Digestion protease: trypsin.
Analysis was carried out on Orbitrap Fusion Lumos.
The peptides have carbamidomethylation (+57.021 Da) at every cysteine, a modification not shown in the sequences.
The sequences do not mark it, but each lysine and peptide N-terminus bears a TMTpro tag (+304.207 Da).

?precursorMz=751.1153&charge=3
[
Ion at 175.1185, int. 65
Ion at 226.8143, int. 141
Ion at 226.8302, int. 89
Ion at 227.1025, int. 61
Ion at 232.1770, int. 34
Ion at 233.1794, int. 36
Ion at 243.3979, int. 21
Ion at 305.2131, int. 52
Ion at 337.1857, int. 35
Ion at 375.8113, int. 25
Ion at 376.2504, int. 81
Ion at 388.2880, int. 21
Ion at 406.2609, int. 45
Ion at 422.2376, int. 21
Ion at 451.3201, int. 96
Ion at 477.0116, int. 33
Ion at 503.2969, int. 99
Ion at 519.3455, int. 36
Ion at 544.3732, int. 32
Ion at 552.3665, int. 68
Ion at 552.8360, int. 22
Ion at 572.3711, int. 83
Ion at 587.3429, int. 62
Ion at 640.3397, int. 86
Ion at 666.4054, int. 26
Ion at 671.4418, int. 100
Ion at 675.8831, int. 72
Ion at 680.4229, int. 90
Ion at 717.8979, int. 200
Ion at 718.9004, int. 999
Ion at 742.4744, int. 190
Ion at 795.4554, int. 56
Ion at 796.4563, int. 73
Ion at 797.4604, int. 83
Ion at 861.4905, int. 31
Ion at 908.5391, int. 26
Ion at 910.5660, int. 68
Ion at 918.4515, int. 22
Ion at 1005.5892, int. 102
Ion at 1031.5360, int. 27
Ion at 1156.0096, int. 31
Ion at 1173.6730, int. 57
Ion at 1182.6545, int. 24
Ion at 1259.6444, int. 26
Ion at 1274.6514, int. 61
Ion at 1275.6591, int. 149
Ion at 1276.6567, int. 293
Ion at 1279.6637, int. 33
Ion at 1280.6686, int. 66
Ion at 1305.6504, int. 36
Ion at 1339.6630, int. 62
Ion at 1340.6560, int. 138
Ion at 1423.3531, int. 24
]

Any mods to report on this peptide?
No, none.

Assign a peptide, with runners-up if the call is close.
APVVAPAPAPAPEVQTK
Estimated confidence: very high

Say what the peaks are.
305.2131 is tag ion, 337.1857 is int(APAP), 376.2504 is b1, 451.3201 is y1, 503.2969 is y6^2, 544.3732 is a3, 552.3665 is y2, 572.3711 is b3, 587.3429 is y8^2, 671.4418 is b4, 680.4229 is y3, 742.4744 is b5, 908.5391 is y5, 910.5660 is b7, 1005.5892 is y6, 1173.6730 is y8

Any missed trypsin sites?
No.